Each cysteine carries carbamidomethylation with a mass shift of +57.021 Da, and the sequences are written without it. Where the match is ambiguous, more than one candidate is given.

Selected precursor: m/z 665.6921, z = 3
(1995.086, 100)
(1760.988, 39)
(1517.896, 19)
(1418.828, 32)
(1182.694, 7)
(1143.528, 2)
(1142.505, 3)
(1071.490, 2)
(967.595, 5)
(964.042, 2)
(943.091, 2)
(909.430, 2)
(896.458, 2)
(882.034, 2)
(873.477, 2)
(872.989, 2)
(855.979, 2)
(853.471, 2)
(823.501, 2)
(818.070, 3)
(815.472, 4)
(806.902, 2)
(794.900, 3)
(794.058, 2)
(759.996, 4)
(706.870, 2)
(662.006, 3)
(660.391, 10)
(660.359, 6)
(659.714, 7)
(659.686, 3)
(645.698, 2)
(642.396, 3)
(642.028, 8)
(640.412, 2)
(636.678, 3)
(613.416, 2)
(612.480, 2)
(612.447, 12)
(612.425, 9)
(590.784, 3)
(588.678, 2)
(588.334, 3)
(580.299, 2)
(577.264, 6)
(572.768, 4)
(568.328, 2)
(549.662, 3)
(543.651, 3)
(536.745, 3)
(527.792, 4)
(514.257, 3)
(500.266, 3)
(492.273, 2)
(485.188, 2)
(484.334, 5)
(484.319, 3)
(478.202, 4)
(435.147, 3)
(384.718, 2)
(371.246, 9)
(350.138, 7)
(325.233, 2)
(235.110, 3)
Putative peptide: AYDQVVHDVDLQKLPVR
Estimated confidence: 99%
Monoisotopic mass: 1994.0585 Da; Precursor mass error: -2.0 ppm; Explained intensity: 63%; Order not fixed by the main ion series: A1-Y2, D8-V9, L11-Q12, P15-R17
Peaks accounted for:
- 371.246: y3
- 484.334: y4
- 612.425: y5
- 1182.694: y10
- 660.391: y11++
- 1418.828: y12
- 1517.896: y13
- 1760.988: y15
- 235.110: b2
- 350.138: b3
- 478.202: b4
- 577.264: b5
- 514.257: b9++
- 1142.505: b10
- 659.686: parent-H2O+++
- 1995.086: parent

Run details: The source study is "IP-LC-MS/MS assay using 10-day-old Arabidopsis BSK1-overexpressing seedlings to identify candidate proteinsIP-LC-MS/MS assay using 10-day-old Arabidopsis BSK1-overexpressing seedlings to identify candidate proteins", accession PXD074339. The biological material was derived from Arabidopsis thaliana. Peptides were generated by digestion with trypsin. Acquired on timsTOF Pro with CID.